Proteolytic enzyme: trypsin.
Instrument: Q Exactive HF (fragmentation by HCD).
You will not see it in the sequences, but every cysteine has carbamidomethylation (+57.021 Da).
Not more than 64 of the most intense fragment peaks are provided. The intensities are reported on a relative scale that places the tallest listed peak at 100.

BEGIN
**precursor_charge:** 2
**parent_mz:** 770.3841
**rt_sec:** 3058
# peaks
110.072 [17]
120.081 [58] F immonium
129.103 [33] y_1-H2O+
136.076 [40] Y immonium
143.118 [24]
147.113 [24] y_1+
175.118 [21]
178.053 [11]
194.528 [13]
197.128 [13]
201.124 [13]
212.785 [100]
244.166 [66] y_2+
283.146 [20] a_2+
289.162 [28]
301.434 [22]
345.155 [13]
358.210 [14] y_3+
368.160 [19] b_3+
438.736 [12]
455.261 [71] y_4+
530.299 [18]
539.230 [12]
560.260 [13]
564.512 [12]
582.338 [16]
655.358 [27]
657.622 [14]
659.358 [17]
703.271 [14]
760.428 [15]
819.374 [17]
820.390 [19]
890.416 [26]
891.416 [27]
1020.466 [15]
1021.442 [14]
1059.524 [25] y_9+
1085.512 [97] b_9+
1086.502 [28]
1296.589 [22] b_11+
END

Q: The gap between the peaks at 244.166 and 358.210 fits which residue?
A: Observed difference: 114.044. Matching residue: asparagine (N). Residue mass: 114.043.

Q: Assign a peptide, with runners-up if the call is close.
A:
1) YFGLFEGRDPNPK [99%]